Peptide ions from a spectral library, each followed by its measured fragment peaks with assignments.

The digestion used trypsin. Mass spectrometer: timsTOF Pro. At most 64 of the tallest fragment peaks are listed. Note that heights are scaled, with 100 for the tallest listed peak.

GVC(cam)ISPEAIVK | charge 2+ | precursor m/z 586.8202
229.1690 9
246.1222 8
251.1464 8
254.0917 10
257.1624 11
259.1684 8
296.1165 11
298.1468 8
304.1585 8
317.1240 28 b3
328.1710 7
343.1425 7 internal C(cam)IS-H2O
348.0676 9
353.1222 9
353.1871 11
361.1506 16 internal C(cam)IS
385.1746 14
397.1956 9
411.2237 19 internal PEAI
412.1500 8
414.3144 8
426.6960 12
427.2477 9
430.2987 27 y4
453.2323 7
466.2291 9
470.2629 12
470.2968 7
471.2622 13
485.1378 8
486.2661 9
498.2534 50
519.2909 9
522.2546 11
528.2615 12
541.2072 8
546.2055 7
552.2596 8
559.3383 9 y5
561.3467 11
562.2799 7
563.8002 8
578.2551 10
579.3998 7
580.3112 7
597.3214 8
634.7943 9
650.7714 8
656.3964 43 y6
658.2865 8
672.3031 8
688.2729 7
689.2867 7
689.3239 8
743.4270 100 y7
750.3957 10
753.4056 7
856.5149 33 y8
856.5509 13
888.3837 19
1014.4292 10
1015.4198 7
1016.5210 7 y9
1017.5301 10
P(correct): 0.99

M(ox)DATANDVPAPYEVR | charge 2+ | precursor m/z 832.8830
230.0757 8 internal ND
334.1041 31 b3
403.2274 11 y3
417.1390 15 b4-H2O
435.1512 14 b4
443.2739 12
470.1720 9
478.1913 8
488.1822 9 b5-H2O
501.2250 7
548.7335 8
575.7729 8
587.2195 22
598.2118 10
620.2256 19 b6
630.3666 8
635.8155 8
653.2350 14
663.3415 100 y5
671.2549 12
703.3943 9
717.2531 11 b7-H2O
718.2446 12 b7-NH3
719.2360 17
724.2630 8
725.3121 9
730.4117 9
734.3801 34 y6
735.2628 73 b7
735.7993 11
752.3198 8
770.3271 8 b8-CH4SO
774.8313 10
777.1901 8
806.3323 24
807.3924 11
816.3083 53 b8-H2O
817.2995 35 b8-NH3
823.8623 27 precursor-H2O(2+)
824.8976 11
828.0580 8
829.3500 16
835.0636 8
860.4661 10
906.3904 14
911.3845 15
930.5035 53 y8
949.3726 12
983.3525 8
991.4762 8
1045.5284 23 y9
1046.5265 48
1120.4154 8
1159.5735 77 y10
1230.6111 27 y11
1321.5375 27
1331.6575 25 y12
1397.5483 11
1575.6362 23
1645.7344 22
1647.6644 15
1647.6984 24
1664.7577 84 precursor
1666.6936 36
P(correct): 0.99